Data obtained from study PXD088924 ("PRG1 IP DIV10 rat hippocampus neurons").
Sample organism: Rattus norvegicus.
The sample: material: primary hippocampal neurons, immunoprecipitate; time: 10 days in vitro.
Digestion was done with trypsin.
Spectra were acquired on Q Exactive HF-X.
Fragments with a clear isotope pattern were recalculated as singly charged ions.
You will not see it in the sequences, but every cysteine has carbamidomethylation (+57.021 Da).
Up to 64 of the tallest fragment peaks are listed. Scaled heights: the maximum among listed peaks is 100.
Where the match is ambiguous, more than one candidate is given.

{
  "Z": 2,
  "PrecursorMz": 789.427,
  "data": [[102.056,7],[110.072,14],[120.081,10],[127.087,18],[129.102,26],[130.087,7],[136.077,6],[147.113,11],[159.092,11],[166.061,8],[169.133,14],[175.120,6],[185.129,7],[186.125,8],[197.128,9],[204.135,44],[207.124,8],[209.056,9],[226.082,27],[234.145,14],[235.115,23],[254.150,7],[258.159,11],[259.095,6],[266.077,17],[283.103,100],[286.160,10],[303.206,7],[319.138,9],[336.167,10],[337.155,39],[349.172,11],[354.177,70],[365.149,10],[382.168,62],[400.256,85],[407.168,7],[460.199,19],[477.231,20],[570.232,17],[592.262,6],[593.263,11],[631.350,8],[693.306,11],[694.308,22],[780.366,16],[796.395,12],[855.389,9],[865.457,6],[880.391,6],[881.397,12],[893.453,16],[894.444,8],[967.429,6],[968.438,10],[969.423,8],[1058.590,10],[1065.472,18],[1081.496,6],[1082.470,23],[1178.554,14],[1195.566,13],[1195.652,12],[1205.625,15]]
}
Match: VWPHGDYPLIPVGK [secure, 99%]
Modified residues: none; Cleavages seen: 8 of 13; Organism: Bos taurus; Residues the ladder does not order: V1-W2, G5-Y7, P8-I10
Interpreted peaks: 147.113 (y1) | 204.135 (y2) | 303.206 (y3) | 400.256 (y4) | 1058.590 (y10) | 1195.652 (y11) | 286.160 (b2) | 855.389 (b7) | 129.102 (y1-H2O) | 130.087 (y1-NH3) | 186.125 (y2-H2O) | 258.159 (a2) | 254.150 (int(PVG)) | 407.168 (int(PHGD)) | 570.232 (int(PHGDY)) | 110.072 (imm. H) | 136.077 (imm. Y) | 159.092 (imm. W)